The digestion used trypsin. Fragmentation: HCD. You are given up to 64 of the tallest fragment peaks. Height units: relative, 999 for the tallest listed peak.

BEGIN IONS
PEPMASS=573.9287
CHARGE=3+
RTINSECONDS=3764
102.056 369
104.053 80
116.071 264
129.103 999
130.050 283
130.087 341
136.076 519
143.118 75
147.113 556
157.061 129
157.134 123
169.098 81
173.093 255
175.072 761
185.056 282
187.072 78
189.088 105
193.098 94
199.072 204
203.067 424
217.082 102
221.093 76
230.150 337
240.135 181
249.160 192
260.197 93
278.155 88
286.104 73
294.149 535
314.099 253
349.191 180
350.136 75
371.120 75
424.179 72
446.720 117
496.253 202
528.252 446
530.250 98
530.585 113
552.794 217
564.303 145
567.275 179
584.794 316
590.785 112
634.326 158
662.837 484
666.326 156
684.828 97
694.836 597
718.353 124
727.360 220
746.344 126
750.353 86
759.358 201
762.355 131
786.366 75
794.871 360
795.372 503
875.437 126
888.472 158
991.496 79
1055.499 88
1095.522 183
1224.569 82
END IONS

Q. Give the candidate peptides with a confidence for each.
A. DSEGYIYARGAQDM[Oxidation]K - 99%

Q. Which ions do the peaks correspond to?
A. 102.056: immonium E, 104.053: immonium M, 129.103: y1-H2O, 130.087: y1-NH3, 136.076: immonium Y, 147.113: y1, 175.072: a2, 185.056: b2-H2O, 187.072: EG internal, 189.088: SE-CO internal, 193.098: GY-CO internal, 199.072: SE-H2O internal, 203.067: b2, 217.082: SE internal, 221.093: GY internal, 230.150: y2-CH4SO, 294.149: y2, 314.099: b3-H2O, 350.136: EGY internal, 371.120: b4-H2O, 446.720: y8 2+, 552.794: y10-CH4SO 2+, 584.794: y10 2+, 634.326: y11-CH4SO 2+, 662.837: y12-CH4SO 2+, 666.326: y11 2+, 694.836: y12 2+, 727.360: y13-CH4SO 2+, 750.353: y13-H2O 2+, 759.358: y13 2+, 991.496: y9-CH4SO

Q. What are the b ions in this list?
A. b2.

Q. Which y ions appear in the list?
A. y1, y2, y8, y10, y11, y12 and y13.